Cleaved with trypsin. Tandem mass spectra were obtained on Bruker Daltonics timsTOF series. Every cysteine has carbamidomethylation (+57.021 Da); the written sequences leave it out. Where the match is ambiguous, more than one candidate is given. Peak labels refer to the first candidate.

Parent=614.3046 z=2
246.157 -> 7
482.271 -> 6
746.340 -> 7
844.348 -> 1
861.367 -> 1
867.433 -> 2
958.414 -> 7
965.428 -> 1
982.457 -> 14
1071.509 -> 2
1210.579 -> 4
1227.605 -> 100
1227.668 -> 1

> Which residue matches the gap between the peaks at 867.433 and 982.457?
Between the peaks lies a gap of 115.024, matching aspartate (D), for which the residue mass is 115.027.

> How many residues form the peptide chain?
Residue count: 11.

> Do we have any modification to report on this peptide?
No modification to report.

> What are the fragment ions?
y2 at 246.16 | y7 at 746.34 | y8 at 861.37 | y9 at 958.41 | y10 at 1071.51 | b4 at 482.27 | b8 at 867.43 | b9 at 982.46 | y8-NH3 at 844.35 | b9-NH3 at 965.43 | precursor at 1227.61

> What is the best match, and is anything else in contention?
- RIPDGQAEDAR (prob. 99%)

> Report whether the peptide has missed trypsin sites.
Yes, 1; the enzyme did not cut after R1.